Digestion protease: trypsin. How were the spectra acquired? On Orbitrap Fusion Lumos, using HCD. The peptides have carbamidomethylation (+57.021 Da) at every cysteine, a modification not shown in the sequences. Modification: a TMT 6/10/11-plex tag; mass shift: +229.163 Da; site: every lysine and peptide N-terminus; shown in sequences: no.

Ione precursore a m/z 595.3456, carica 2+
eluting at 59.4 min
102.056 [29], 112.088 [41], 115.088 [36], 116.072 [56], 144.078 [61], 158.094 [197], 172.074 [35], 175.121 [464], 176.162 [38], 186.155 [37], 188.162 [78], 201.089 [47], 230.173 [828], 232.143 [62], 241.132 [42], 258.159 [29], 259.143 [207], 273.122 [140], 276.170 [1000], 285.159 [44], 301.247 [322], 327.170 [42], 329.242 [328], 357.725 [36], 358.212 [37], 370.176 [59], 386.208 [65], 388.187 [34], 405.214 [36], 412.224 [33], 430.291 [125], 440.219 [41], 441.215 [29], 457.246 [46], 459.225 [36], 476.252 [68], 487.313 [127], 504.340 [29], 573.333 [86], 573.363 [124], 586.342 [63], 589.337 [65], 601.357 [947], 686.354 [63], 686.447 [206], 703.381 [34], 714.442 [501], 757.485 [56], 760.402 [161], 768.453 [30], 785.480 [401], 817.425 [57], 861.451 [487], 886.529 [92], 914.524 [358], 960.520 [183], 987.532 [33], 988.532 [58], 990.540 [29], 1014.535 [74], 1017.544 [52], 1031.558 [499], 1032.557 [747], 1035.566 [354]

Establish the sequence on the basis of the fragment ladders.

Precursor m/z 595.3456, charge 2+, neutral mass 1188.677 Da.

The y-ion series, read from the C-terminus, with a start of 19.018 (water plus a proton):
y1 175.121: +156.103 = R
y2 276.170: +101.049 = T
y3 405.214: +129.044 = E
y4 476.252: +71.038 = A
y5 589.337: +113.085 = L/I
y6 703.381: +114.044 = N
y7 760.402: +57.021 = G
y8 861.451: +101.049 = T
Spacing between the final y ion and MH+: 328.23 = V with the terminal +229.16

b-ion ladder, read starting at the N-terminus, from a single proton (1.007):
b1 329.242: +328.235 = V with the terminal +229.16
b2 430.291: +101.049 = T
b3 487.313: +57.022 = G
b4 601.357: +114.044 = N
b5 714.442: +113.085 = L/I
b6 785.480: +71.038 = A
b7 914.524: +129.044 = E
Remainder from the last b ion to MH+ minus water: 257.15 = a gap that could be R + T

Match = VTGNLAETR, mass (calc.) = 1188.667 Da. Note that the steps do not separate L from I.

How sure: 99%
Matched peaks:
102.056 imm. E
112.088 imm. R-NH3
144.078 int(GN-CO)
158.094 y1-NH3
172.074 int(GN)
175.121 y1
201.089 int(AE)
230.173 whole tag
258.159 y2-H2O
259.143 y2-NH3
273.122 int(TGN)
276.170 y2
285.159 int(GNL)
301.247 a1
329.242 b1
386.208 int(TGNL)
388.187 y3-NH3
405.214 y3
430.291 b2
459.225 y4-NH3
476.252 y4
487.313 b3
573.363 a4
586.342 parent-H2O²⁺
589.337 y5
601.357 b4
686.354 y6-NH3
686.447 a5
703.381 y6
714.442 b5
757.485 a6
760.402 y7
768.453 b6-NH3
785.480 b6
861.451 y8
886.529 a7
914.524 b7